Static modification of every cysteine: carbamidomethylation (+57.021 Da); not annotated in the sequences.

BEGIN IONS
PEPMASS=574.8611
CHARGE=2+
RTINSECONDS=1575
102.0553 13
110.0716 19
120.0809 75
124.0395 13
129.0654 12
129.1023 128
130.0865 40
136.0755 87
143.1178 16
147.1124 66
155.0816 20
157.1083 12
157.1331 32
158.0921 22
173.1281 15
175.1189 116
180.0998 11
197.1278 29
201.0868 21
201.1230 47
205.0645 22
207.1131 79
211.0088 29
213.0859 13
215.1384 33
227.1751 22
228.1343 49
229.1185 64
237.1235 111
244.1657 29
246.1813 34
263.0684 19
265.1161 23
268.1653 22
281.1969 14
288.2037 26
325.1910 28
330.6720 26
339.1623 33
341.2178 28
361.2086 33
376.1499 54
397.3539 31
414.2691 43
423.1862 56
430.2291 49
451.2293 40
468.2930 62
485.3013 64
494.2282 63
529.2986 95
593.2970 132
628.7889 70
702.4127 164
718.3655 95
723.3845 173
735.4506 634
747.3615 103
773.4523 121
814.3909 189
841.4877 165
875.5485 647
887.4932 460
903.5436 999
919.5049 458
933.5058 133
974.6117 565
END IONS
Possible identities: {"(fo)-LVARPVAPAVK": "85%"}
Elemental formula: C53H93N15O13; Monoisotopic mass: 1147.7077 Da; Mass error: -0.1 ppm; Bonds covered: 4 of 10; Taxon: Chlamydomonas reinhardtii; Stretches of unproven order: L1-R4, P5-A7, P8-A9
Labelled peaks: 129.1023 (y1-18), 130.0865 (y1-17), 147.1124 (y1), 246.1813 (y2), 268.1653 (PVA internal), 341.2178 (y7^2+), 414.2691 (y4), 468.2930 (b4), 735.4506 (b7), 875.5485 (a9), 903.5436 (b9)

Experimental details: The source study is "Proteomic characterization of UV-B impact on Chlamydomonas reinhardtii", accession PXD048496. This one is from Chlamydomonas reinhardtii. Sample details: material: cells, membrane-enriched pellet; treatment: UV-B; time: 16 h; medium: High Salt Medium. Protein cleavage by trypsin. Measured on Q Exactive HF.